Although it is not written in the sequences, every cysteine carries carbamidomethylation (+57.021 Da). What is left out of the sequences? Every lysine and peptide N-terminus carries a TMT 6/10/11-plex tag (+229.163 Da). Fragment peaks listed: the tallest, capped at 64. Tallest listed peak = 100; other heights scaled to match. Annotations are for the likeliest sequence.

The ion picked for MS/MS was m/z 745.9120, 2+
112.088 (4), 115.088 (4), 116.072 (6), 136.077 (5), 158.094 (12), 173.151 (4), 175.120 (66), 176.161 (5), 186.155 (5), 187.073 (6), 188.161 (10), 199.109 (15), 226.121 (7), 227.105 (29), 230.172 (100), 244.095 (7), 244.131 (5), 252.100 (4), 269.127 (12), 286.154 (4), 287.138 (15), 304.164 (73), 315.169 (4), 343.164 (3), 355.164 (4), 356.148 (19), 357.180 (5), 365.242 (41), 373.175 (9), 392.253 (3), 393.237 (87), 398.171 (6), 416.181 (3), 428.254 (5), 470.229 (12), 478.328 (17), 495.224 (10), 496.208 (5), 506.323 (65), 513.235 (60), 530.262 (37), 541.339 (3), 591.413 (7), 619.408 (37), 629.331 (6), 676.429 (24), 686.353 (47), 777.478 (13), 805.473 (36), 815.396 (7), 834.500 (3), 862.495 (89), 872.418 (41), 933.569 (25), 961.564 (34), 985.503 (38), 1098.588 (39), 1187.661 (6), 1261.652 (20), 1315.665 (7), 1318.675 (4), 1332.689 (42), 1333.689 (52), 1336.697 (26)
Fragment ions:
175.120: y1 +R
304.164: y2 +E
530.262: y4 +PE
629.331: y5 +V
315.169: y5²⁺
686.353: y6 +G
815.396: y7 +E
872.418: y8 +G
985.503: y9 +L
1098.588: y10 +L
393.237: b1 +Y
506.323: b2 +L
619.408: b3 +L
676.429: b4 +G
805.473: b5 +E
862.495: b6 +G
961.564: b7 +V
1187.661: b9 +PE
158.094: y1-NH3
286.154: y2-H2O
287.138: y2-NH3
416.181: y3-NH3
513.235: y4-NH3
365.242: a1
478.328: a2
591.413: a3
777.478: a5
834.500: a6
933.569: a7
187.073: internal-GE
199.109: internal-PE-CO
227.105: internal-PE
244.095: internal-GEG
343.164: internal-GEGV
356.148: internal-PEE
357.180: internal-LGEG
112.088: imm R-NH3
136.077: imm Y
230.172: tag ion
Best hit: YLLGEGVPEER
Confidence in the match: secure, 99%
Not ruled out: none
Molecular formula: C64[13C]4H108N15[15N]O21
Calculated monoisotopic mass: 1489.7979 Da
Precursor mass error: +7.7 ppm
Explained intensity: 81%
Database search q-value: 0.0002
Protein's organism: Desulfitobacterium hafniense

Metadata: Organism(s): Desulfitobacterium hafniense DCB-2. Conditions of this sample: strain: DCB-2; material: cells; extract: OFF-Gel peptide fraction; fraction: 01. Digest: trypsin. Setup: Orbitrap Fusion Lumos, HCD.